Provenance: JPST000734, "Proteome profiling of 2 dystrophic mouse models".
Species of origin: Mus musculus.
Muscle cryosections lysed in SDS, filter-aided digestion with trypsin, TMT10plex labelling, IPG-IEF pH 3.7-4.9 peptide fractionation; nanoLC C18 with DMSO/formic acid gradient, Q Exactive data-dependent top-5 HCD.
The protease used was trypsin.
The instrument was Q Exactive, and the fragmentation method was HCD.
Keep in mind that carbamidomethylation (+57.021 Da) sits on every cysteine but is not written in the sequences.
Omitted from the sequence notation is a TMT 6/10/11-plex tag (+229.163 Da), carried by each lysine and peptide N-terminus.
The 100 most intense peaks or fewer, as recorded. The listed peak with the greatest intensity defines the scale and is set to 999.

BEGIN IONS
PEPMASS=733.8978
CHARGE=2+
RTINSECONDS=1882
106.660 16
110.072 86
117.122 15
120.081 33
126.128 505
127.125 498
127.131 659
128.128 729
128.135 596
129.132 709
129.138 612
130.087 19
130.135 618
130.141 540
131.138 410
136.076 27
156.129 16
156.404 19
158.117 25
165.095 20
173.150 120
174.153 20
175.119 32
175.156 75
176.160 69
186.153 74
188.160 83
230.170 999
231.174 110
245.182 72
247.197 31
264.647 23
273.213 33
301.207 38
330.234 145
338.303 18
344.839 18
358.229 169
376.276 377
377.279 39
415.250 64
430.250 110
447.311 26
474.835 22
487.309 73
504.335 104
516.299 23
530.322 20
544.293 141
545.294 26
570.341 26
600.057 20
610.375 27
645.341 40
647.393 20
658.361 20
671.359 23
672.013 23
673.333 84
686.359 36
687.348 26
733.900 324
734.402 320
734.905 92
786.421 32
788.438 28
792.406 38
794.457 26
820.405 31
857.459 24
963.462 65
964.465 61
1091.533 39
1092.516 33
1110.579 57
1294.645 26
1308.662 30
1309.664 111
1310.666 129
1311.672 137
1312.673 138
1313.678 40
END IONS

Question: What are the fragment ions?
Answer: y(1) +K (376.276), y(2) +Q (504.335), y(3) +E[Methyl] (647.393), y(4) +F (794.457), b(1) +Q (358.229), b(2) +G (415.250), b(3) +E (544.293), b(4) +E (673.333), b(5) +F (820.405), b(6) +E[Methyl] (963.462), y(2)-17 (487.309), a(1) (330.234), a(3) (516.299), a(4) (645.341), a(5) (792.406), prec^2 (733.900), imm. F (120.081), intact tag (230.170), reporter ion (126.128), reporter ion (127.125), reporter ion (127.131), reporter ion (128.128), reporter ion (128.135), reporter ion (129.132), reporter ion (129.138), reporter ion (130.135), reporter ion (130.141), reporter ion (131.138), intact tag 13C (231.174), y(1) 13C (377.279), b(3) 13C (545.294), prec^2 13C (734.402), prec^2 13C2 (734.905), b(6) 13C (964.465)

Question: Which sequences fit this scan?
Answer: {"QGEEFE[Methyl]QK": "fairly confident, 90%"}

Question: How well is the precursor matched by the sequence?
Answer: From the calculated m/z, 733.8982, an error of -0.5 ppm follows.

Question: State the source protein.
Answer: Adenylate kinase isoenzyme 1 (Ak1, Q9R0Y5), residues 101 to 108.

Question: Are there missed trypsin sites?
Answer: Missed cleavages: none.

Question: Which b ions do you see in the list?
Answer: b1, b2, b3, b4, b5 and b6.